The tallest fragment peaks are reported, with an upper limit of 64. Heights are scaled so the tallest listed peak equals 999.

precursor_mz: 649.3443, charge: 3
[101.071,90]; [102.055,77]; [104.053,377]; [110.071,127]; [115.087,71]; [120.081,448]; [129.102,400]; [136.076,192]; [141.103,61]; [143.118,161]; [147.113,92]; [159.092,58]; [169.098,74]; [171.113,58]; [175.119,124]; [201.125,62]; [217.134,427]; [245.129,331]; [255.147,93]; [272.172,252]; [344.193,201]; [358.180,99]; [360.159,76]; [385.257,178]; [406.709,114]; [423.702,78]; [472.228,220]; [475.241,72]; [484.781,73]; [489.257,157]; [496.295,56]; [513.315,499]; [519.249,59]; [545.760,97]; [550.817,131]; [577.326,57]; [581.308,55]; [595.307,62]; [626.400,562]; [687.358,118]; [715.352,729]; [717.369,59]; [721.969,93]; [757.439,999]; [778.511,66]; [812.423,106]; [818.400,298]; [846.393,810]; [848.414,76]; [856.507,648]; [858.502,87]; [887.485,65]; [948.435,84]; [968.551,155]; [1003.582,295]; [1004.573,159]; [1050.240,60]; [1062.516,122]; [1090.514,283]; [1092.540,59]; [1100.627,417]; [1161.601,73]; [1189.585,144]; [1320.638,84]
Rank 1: AFRNPEMPFVMIQLPR
Confidence: firm
PTMs: none
Calculated mass: 1945.0066 Da
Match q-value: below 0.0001
Taxon: Akkermansia muciniphila
Order not fixed by the main ion series: A1-N4, P5-E6
Labelled peaks:
- 175.119: y1
- 272.172: y2
- 385.257: y3
- 513.315: y4
- 626.400: y5
- 757.439: y6
- 856.507: y7
- 1003.582: y8
- 1100.627: y9
- 550.817: y9^2
- 489.257: b4
- 245.129: b4^2
- 715.352: b6
- 358.180: b6^2
- 846.393: b7
- 423.702: b7^2
- 472.228: b8^2
- 1090.514: b9
- 545.760: b9^2
- 1189.585: b10
- 255.147: y2-NH3
- 687.358: a6
- 818.400: a7
- 1062.516: a9
- 475.241: internal-MPFV
- 101.071: imm(Q)
- 102.055: imm(E)
- 104.053: imm(M)
- 120.081: imm(F)

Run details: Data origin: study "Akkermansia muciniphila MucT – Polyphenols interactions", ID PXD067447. The sample was obtained from Akkermansia muciniphila ATCC BAA-835. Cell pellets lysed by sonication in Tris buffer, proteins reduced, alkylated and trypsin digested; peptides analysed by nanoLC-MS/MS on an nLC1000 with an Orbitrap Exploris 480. The sample: strain: MucT (ATCC BAA-835); material: cells; medium: basal medium; treatment: vehicle control; time: 21 h. For digestion, trypsin was used. Fragmentation: HCD; instrument: Orbitrap Exploris 480.